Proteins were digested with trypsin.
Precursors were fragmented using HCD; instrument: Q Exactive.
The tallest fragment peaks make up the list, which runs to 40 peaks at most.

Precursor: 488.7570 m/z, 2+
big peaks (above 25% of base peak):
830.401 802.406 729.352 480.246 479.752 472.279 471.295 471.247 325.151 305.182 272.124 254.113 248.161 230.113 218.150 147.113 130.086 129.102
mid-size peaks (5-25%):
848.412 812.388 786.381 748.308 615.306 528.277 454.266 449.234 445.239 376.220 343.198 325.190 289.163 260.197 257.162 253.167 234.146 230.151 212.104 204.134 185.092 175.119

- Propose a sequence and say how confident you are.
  {"IREESNTK": 0.95}

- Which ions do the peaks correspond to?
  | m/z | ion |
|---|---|
| 129.102 | y1-H2O |
| 130.086 | y1-NH3 |
| 147.113 | y1 |
| 230.151 | y2-H2O |
| 248.161 | y2 |
| 253.167 | b2-NH3 |
| 449.234 | y4 |
| 479.752 | p-H2O 2+ |
| 480.246 | p-NH3 2+ |
| 528.277 | b4 |
| 615.306 | b5 |
| 729.352 | b6 |
| 802.406 | a7 |
| 812.388 | b7-H2O |
| 830.401 | b7 |

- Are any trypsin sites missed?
  1, on the C-terminal side of R2.

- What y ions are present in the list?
  y1, y2 and y4.